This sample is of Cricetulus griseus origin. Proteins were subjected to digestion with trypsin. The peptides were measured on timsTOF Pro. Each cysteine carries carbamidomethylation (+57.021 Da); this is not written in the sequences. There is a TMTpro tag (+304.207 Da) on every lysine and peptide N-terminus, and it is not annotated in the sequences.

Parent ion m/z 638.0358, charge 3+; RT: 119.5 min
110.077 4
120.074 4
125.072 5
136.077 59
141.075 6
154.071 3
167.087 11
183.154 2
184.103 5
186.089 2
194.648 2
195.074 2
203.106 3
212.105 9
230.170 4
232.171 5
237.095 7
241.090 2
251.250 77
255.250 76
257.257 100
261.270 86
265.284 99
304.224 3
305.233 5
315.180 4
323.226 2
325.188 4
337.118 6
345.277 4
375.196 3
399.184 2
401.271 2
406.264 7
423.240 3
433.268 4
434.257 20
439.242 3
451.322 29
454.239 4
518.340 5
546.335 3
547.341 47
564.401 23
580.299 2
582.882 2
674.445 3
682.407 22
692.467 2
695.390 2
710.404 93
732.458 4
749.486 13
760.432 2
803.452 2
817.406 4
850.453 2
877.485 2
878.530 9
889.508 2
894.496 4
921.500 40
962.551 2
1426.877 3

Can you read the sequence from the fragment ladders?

Precursor neutral mass is 1911.086 Da (m/z 638.0358, charge state 3+).

y series, reading in from the C-terminus, initial value water plus a proton (19.018):
y1 451.322: +432.304 = K(+304.21)
y2 564.401: +113.079 = L/I
y3 692.467: +128.066 = Q
y4 749.486: +57.019 = G
y5 878.530: +129.044 = E
Step from the last y ion to MH+: 1033.56 = residues not identified by this step

b fragments, read from the N-terminus, starting with one proton (1.007):
b1 434.257: +433.250 = E with the terminal +304.21
b2 547.341: +113.084 = L/I
b3 710.404: +163.063 = Y
b5 921.500: +211.096 = a gap consistent with N + P

The complement of y 878.530 lies 113.07 from b 921.500: L/I

Partial sequence: ELY(211.096 Da)LEGQLK. Any L could be I.

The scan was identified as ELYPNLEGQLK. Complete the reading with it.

211.096 = PN (calculated 211.096)
Its calculated mass is 1911.096 Da, and the precursor gives 1911.086.

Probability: 99%
Annotated peaks: 451.322 is y_1, 564.401 is y_2, 692.467 is y_3, 749.486 is y_4, 878.530 is y_5, 434.257 is b_1, 547.341 is b_2, 710.404 is b_3, 921.500 is b_5, 732.458 is y_4-NH3, 406.264 is a_1, 682.407 is a_3, 325.188 is internal-PNL, 136.077 is Y immonium